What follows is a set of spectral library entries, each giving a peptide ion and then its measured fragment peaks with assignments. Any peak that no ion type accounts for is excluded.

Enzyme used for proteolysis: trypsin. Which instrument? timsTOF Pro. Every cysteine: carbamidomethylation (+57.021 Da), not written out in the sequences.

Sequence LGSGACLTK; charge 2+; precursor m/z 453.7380
(248.160 10%) y2
(361.246 9%) y3
(375.170 6%) int CLT
(376.125 4%) int SGAC
(521.275 25%) y4
(528.219 14%) b6-H2O
(546.231 3%) b6
(574.301 4%) y5-H2O
(592.308 13%) y5
(649.334 15%) y6
(736.359 25%) y7
(775.381 20%) y8-H2O
(793.385 100%) y8
How sure: 99%

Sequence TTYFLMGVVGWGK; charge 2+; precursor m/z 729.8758
(283.142 5%) int YF-CO
(311.136 8%) int YF
(343.178 6%) int VGW
(348.152 23%) b3-H2O
(390.218 8%) y3
(412.184 8%) int TYF
(447.232 20%) y4
(473.767 6%) y9 2+
(485.241 9%) a4
(513.233 16%) b4
(546.303 22%) y5
(645.367 24%) y6
(702.390 100%) y7
(833.435 97%) y8
(946.519 75%) y9
(1093.578 23%) y10
(1256.656 37%) y11
How sure: 99%

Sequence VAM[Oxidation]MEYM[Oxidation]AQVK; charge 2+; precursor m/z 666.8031
(445.277 20%) y4
(479.162 8%) int AM[Oxidation]ME
(549.751 12%) y9-CH4SO 2+
(550.253 15%) y9-CH4SO 2+ iso1
(578.228 10%) b5
(581.754 22%) y9 2+
(592.317 16%) y5
(617.273 22%) y10 2+
(617.771 25%) y10 2+ iso1
(634.805 25%) precursor-CH4SO 2+
(657.798 7%) precursor-H2O 2+
(755.376 60%) y6
(820.419 23%) y7-CH4SO
(866.399 6%) y7-H2O
(884.416 75%) y7
(951.461 61%) y8-CH4SO
(1015.456 100%) y8
(1087.420 7%) b9
(1162.486 23%) y9
(1233.539 8%) y10
How sure: 98%

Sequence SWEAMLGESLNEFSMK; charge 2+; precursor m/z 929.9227
(246.121 8%) a2
(274.117 13%) b2
(278.152 3%) y2
(332.126 6%) int EAM
(365.183 8%) y3
(387.163 10%) int WEA
(403.158 27%) b3
(456.186 5%) b4-H2O
(474.197 44%) b4
(512.254 8%) y4
(518.206 3%) int WEAM
(571.252 3%) y10 2+
(577.244 8%) a5
(587.228 20%) b5-H2O
(605.239 31%) b5
(641.292 18%) y5
(690.323 10%) a6
(700.310 17%) b6-H2O
(718.320 34%) b6
(755.336 26%) y6
(775.349 3%) b7
(868.422 14%) y7
(886.373 4%) b8-H2O
(904.386 5%) b8
(955.456 27%) y8
(973.406 4%) b9-H2O
(1084.490 11%) y9
(1123.503 5%) y10-H2O
(1141.518 100%) y10
(1254.603 31%) y11
(1385.645 18%) y12
(1456.685 10%) y13
(1567.725 4%) y14-H2O
(1585.729 12%) y14
How sure: 99%

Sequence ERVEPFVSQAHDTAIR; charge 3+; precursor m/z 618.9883
(460.286 35%) y4
(486.263 12%) a4
(514.260 50%) b4
(575.313 57%) y5
(611.315 24%) b5
(695.349 7%) y6-NH3
(712.373 73%) y6
(730.389 53%) a6
(758.382 100%) b6
(783.410 58%) y7
(829.457 23%) a7
(857.446 27%) b7
(894.441 9%) y8-NH3
(911.467 22%) y8
(926.471 23%) b8-H2O
(944.483 33%) b8
(981.476 13%) y9-NH3
(998.497 30%) y9
(1115.586 25%) a10
(1143.581 13%) b10
(1341.692 9%) y12
(1478.706 7%) b13-H2O
(1854.941 83%) precursor
How sure: 98%

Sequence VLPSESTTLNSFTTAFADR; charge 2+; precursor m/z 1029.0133
(314.132 1%) int PSE
(361.182 2%) y3
(401.167 2%) int PSES
(508.249 7%) y4
(579.286 2%) y5
(613.316 2%) b6
(680.333 3%) y6
(696.354 3%) b7-H2O
(714.369 4%) b7
(781.384 5%) y7
(797.406 3%) b8-H2O
(815.411 3%) b8
(910.480 1%) b9-H2O
(928.443 2%) y8
(928.493 5%) b9
(1015.478 2%) y9
(1129.524 9%) y10
(1242.612 1%) y11
(1243.616 2%) y11 iso1
(1343.655 2%) y12
(1826.850 9%) y17-H2O
(1844.863 100%) y17
(1957.948 7%) y18
(2057.012 65%) precursor
How sure: 99%